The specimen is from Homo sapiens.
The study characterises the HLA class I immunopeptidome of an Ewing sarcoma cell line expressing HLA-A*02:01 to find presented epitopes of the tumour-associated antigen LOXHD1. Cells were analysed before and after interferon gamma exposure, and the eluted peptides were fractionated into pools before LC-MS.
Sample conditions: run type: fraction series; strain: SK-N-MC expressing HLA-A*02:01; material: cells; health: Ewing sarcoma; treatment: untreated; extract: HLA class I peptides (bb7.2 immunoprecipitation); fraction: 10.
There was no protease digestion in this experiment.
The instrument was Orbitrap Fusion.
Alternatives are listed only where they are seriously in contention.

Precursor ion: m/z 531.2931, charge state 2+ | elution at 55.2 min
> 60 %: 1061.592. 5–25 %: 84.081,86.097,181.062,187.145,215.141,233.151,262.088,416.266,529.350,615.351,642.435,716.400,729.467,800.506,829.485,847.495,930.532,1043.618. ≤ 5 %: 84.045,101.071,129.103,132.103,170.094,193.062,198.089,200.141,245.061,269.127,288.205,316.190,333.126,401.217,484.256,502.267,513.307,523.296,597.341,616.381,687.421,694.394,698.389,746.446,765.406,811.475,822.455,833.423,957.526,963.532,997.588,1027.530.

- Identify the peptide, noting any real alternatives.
  NM(ox)ASLIQRI
Est. probability: 0.99

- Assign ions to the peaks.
  84.045 is imm Q-NH3, 86.097 is imm L/I, 101.071 is imm Q, 132.103 is y1, 198.089 is b2-CH4SO, 245.061 is b2-NH3, 262.088 is b2, 269.127 is b3-CH4SO, 288.205 is y2, 333.126 is b3, 416.266 is y3, 529.350 is y4, 642.435 is y5, 729.467 is y6, 800.506 is y7, 1061.592 is parent

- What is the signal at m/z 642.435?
  m/z 642.435 is labelled y5, which refers to the last 5 residues (LIQRI), charge 1+.

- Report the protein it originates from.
  2-aminoethanethiol dioxygenase (ADO, Q96SZ5), residues 5 to 13.